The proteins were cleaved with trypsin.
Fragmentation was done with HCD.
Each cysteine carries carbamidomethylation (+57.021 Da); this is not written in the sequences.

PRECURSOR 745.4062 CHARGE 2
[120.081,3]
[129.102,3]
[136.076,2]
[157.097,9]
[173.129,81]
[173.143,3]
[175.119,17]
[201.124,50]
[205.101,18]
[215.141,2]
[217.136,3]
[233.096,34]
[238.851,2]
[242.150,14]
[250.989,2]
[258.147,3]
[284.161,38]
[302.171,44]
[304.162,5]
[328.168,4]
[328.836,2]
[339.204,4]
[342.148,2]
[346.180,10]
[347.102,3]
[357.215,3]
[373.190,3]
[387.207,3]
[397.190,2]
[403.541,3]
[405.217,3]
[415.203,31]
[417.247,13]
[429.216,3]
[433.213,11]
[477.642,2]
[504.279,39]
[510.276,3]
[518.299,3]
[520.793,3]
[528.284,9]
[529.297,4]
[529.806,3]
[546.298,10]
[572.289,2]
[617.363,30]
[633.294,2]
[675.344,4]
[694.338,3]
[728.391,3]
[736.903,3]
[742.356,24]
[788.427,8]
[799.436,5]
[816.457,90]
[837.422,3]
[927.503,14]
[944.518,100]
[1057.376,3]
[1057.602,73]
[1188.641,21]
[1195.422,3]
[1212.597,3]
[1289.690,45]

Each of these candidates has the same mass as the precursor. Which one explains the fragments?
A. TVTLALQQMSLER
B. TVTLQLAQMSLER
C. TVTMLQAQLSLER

TVTMLQAQLSLER, candidate C. Compare the matched b and y ions: 8 for A, 8 for B and 14 for C.

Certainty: 99%
Ions assigned: a2 (173.129), y1 (175.119), b2 (201.124), internal TM-CO (205.101), internal TM (233.096), internal LQ (242.150), b3-H2O (284.161), b3 (302.171), y2 (304.162), internal TML-H2O (328.168), internal TML (346.180), internal MLQ (373.190), a4 (405.217), b4-H2O (415.203), y3 (417.247), b4 (433.213), y4 (504.279), a5 (518.299), y9-NH3^2 (520.793), b5-H2O (528.284), b5 (546.298), y5 (617.363), y6-NH3 (728.391), y7-NH3 (799.436), y7 (816.457), y8 (944.518), y9 (1057.602), y10 (1188.641), y11 (1289.690)